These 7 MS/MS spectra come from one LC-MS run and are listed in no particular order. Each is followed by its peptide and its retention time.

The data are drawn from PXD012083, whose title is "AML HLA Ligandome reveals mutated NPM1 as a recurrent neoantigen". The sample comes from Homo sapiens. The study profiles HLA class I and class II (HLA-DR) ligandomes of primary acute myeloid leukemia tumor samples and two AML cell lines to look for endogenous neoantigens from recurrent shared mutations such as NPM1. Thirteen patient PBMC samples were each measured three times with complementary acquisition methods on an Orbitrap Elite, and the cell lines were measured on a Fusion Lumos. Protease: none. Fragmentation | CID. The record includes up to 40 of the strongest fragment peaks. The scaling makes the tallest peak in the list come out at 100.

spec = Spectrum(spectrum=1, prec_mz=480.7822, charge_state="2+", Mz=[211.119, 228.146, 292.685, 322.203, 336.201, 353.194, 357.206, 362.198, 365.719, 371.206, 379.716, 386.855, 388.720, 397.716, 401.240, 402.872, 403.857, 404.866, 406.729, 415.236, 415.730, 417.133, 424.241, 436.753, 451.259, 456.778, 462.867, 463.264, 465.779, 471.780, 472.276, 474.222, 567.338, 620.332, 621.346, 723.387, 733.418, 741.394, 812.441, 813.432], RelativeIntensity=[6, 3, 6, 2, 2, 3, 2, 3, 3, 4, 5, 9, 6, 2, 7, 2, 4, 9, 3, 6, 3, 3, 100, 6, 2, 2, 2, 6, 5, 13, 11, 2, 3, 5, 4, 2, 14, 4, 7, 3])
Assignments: 620.332 -> y6 | 733.418 -> y7 +L | 228.146 -> b2 +AR | 292.685 -> b5++ +LSR | 336.201 -> b6++ +S | 379.716 -> b7++ +S | 415.236 -> b8++ +A | 436.753 -> y8-NH3++ | 211.119 -> b2-NH3 | 567.338 -> b5-NH3 | 741.394 -> b7-NH3 | 371.206 -> b7-NH3++ | 812.441 -> b8-NH3 | 471.780 -> precursor-H2O++ | 472.276 -> precursor-NH3++
Top hit: ARLSRSSAL - 0.99
Recorded at 39.7 min

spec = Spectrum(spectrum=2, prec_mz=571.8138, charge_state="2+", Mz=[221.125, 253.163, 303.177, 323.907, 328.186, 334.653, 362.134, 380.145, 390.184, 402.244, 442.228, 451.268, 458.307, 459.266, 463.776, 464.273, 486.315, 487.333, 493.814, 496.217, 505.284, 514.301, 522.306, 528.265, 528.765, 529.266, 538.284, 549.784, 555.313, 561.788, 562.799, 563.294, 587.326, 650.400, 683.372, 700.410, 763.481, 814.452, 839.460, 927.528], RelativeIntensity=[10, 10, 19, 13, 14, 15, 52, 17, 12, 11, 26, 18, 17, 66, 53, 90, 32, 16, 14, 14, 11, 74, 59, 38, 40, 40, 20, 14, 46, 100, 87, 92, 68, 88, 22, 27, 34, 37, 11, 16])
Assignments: 451.268 -> y3 +YLR | 522.306 -> y4 +A | 650.400 -> y5 +K | 763.481 -> y6 +I | 463.776 -> y7++ +Y | 514.301 -> y8++ +T | 380.145 -> b3 +DTY | 505.284 -> y4-NH3 | 362.134 -> b3-H2O | 563.294 -> precursor-NH3++
Top hit: DTYIKAYLR - 0.99
Apparently also in the isolation window: DVLNIQGVQR (2+), giving 303.177 -> y2 | 328.186 -> b3 | 402.244 -> y3 | 442.228 -> b4 | 459.266 -> y4 | 555.313 -> b5 | 587.326 -> y5 | 683.372 -> b6 | 700.410 -> y6 | 814.452 -> y7 | 839.460 -> b8
Recorded at 95.9 min

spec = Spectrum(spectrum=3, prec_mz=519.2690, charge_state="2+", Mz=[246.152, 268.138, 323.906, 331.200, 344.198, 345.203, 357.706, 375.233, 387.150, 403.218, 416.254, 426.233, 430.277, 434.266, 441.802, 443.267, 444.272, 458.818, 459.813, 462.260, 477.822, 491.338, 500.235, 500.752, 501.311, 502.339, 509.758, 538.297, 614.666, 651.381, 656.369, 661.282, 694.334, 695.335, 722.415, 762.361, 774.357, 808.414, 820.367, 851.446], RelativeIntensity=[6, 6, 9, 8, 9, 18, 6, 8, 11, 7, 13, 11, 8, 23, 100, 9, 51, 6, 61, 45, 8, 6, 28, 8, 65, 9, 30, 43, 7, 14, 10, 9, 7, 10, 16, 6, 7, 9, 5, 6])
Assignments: 375.233 -> y3 +VTR | 538.297 -> y4 +Y | 651.381 -> y5 +I | 722.415 -> y6 +A | 851.446 -> y7 +E | 426.233 -> y7++ | 387.150 -> b4 | 500.235 -> b5 +I | 762.361 -> b7 +YV
Top hit: DAEAIYVTR - 0.99
Recorded at 67.1 min

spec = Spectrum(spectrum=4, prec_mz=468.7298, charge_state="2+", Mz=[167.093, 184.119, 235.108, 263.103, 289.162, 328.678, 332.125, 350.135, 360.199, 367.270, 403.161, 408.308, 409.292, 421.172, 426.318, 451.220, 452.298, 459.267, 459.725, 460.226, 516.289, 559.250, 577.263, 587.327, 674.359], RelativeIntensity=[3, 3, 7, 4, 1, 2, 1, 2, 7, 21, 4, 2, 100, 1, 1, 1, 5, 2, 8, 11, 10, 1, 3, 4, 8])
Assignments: 289.162 -> y2 +NR | 360.199 -> y3 +A | 459.267 -> y4 +V | 516.289 -> y5 +G | 587.327 -> y6 +A | 674.359 -> y7 +S | 263.103 -> b2 +DF | 350.135 -> b3 +S | 421.172 -> b4 +A | 577.263 -> b6 +GV | 328.678 -> y7-H2O++ | 332.125 -> b3-H2O | 403.161 -> b4-H2O | 559.250 -> b6-H2O | 235.108 -> a2 | 459.725 -> precursor-H2O++
Top hit: DFSAGVANR - 0.99
Recorded at 51.4 min

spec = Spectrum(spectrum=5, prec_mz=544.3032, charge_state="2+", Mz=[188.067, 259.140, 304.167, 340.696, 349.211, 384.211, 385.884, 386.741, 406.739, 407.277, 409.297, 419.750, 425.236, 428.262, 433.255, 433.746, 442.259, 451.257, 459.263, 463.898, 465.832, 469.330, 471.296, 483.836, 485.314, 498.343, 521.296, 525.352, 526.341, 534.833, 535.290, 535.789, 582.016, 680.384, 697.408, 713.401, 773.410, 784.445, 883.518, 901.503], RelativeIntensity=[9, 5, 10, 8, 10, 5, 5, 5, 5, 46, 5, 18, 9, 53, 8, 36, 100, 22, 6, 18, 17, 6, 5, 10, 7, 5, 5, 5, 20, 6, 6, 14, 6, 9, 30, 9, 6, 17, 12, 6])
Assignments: 304.167 -> y2 +VW | 773.410 -> y6 | 901.503 -> y7 +K | 451.257 -> y7++ | 471.296 -> b4 | 713.401 -> b6 +NQ | 784.445 -> b7 +A | 883.518 -> b8 +V | 442.259 -> b8++ | 384.211 -> b7-NH3++ | 433.255 -> b8-H2O++ | 433.746 -> b8-NH3++ | 535.290 -> precursor-H2O++ | 535.789 -> precursor-NH3++
Top hit: SVKRNQAVW - 0.99
Recorded at 51.0 min

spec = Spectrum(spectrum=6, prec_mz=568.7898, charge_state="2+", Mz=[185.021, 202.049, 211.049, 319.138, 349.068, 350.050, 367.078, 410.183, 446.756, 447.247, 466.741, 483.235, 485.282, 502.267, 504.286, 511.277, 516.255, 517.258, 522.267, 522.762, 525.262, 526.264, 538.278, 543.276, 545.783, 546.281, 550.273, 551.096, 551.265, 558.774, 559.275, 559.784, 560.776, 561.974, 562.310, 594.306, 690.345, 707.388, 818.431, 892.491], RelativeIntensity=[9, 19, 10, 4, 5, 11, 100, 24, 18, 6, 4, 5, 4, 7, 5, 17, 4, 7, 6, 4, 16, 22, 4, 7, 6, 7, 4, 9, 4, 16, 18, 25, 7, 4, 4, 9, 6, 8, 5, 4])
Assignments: 319.138 -> y2 +NW | 594.306 -> y4 +FK | 707.388 -> y5 +I | 892.491 -> y7 +GK | 446.756 -> y7++ | 511.277 -> y8++ +E | 543.276 -> b5 | 690.345 -> b6 +F | 818.431 -> b7 +K | 466.741 -> b8++ +N | 502.267 -> y8-H2O++ | 525.262 -> b5-H2O | 559.784 -> precursor-H2O++
Top hit: DEGKIFKNW - 0.99
Recorded at 108.1 min

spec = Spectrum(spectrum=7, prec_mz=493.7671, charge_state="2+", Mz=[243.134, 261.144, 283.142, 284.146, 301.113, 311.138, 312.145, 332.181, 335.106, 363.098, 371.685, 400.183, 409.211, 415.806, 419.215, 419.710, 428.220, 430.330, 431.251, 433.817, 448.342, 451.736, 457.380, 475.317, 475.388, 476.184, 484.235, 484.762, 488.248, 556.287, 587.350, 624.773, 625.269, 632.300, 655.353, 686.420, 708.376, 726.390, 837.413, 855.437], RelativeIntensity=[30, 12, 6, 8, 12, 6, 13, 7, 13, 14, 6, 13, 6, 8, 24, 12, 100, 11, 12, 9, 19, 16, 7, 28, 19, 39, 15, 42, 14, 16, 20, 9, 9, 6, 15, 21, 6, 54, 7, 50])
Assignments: 261.144 -> y2 +EL | 332.181 -> y3 +A | 431.251 -> y4 +V | 587.350 -> y5 +R | 686.420 -> y6 +V | 301.113 -> b3 +DGQ | 400.183 -> b4 +V | 556.287 -> b5 +R | 655.353 -> b6 +V | 726.390 -> b7 +A | 855.437 -> b8 +E | 428.220 -> b8++ | 243.134 -> y2-H2O | 708.376 -> b7-H2O | 837.413 -> b8-H2O | 419.215 -> b8-H2O++ | 419.710 -> b8-NH3++ | 484.762 -> precursor-H2O++
Top hit: DGQVRVAEL - 0.99
Recorded at 78.9 min